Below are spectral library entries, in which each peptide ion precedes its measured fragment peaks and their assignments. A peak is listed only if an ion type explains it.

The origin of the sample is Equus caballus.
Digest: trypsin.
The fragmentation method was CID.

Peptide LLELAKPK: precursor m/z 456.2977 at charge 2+
86.095 <451> [imm(L/I)] 199.180 <999> [a2] 227.175 <197> [b2]
244.164 <95> [y2] 356.216 <119> [b3] 399.754 <72> [y7^2]
556.385 <48> [y5] 685.429 <165> [y6] 798.501 <183> [y7]
Match confidence: 0.95